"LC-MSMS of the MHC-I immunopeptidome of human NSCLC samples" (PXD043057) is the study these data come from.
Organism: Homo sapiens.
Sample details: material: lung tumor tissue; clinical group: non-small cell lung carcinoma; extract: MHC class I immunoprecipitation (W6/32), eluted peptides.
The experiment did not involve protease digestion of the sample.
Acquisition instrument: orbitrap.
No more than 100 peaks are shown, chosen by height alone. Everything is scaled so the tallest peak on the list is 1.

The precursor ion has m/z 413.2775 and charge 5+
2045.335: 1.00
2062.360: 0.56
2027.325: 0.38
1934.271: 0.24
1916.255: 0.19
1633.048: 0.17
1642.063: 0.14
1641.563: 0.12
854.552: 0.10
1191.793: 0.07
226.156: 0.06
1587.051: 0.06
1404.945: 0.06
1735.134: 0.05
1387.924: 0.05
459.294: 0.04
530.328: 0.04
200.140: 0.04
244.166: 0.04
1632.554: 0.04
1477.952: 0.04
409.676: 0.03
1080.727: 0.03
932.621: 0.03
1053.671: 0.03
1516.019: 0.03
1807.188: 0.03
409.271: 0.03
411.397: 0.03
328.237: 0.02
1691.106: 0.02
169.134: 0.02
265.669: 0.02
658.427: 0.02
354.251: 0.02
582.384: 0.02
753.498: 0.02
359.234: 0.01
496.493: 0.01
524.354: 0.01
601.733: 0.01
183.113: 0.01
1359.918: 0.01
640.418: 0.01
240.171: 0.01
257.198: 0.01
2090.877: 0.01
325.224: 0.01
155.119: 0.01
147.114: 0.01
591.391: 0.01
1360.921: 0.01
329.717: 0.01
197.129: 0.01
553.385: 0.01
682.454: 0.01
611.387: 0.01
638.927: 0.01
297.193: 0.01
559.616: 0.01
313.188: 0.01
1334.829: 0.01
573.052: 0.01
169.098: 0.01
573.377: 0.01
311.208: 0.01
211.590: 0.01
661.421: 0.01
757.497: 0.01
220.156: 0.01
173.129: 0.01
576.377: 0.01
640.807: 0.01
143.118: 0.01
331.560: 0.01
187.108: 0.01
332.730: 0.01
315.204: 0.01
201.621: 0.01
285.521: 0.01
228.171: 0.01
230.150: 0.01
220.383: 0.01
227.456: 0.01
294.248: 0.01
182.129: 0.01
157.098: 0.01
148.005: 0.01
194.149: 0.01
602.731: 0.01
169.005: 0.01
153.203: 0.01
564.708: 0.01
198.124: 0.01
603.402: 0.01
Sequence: KAKKPKTVKAKPVKASKPK - almost certain, 99%
Elemental formula: C95H176N28O22; Matched intensity: 46%; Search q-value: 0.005; Neutral mass: 2061.351 Da; Order taken from the database: K4-P5, K6-V8
Ion assignments:
mz,ion
147.11,y1
244.17,y2
459.29,y4
230.15,y4²⁺
530.33,y5
265.67,y5²⁺
658.43,y6
329.72,y6²⁺
757.50,y7
854.55,y8
285.52,y8³⁺
1053.67,y10
591.39,y11²⁺
1735.13,y16
1934.27,y18
200.14,b2
328.24,b3
553.39,b5
1080.73,b10
1404.95,b13
1691.11,b16
1916.26,b18
226.16,y2-H2O
354.25,y3-H2O
640.42,y6-H2O
582.38,y11-H2O²⁺
182.13,b2-H2O
183.11,b2-NH3
311.21,b3-NH3
220.16,b4-NH3²⁺
332.73,b6-NH3²⁺
1191.79,b11-NH3
1387.92,b13-NH3
1516.02,b14-NH3
1587.05,b15-NH3
409.68,p-H2O⁵⁺
2062.36,p
297.19,int AKP
313.19,int SKP
325.22,int KPV
611.39,int PVKASK